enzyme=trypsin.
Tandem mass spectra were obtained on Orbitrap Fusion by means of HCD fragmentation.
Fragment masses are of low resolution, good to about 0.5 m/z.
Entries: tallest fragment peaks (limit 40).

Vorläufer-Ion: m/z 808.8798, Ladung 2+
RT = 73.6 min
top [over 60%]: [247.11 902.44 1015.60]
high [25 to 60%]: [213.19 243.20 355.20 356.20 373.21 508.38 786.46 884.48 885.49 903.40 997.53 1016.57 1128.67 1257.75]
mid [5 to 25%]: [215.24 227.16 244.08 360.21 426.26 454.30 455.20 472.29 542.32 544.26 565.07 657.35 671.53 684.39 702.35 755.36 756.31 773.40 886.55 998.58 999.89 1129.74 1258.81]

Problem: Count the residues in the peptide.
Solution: Length: 14 residues.

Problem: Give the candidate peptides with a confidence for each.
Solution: {"EDQVDDAELLELVE": 0.99}

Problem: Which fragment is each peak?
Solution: b9 = 1015.60; b8 = 902.44; y2 = 247.11; b3-H2O = 355.20; b8-H2O = 884.48; b9 isotope = 1016.57; b3 = 373.21; b9-H2O = 997.53; b10 = 1128.67; b8 isotope = 903.40; b11 = 1257.75; b7 = 773.40; b6-H2O = 684.39; b2-H2O = 227.16; b7-H2O = 755.36; b4-H2O = 454.30; b10 isotope = 1129.74; b11 isotope = 1258.81; b6 = 702.35; b4 = 472.29; y3 = 360.21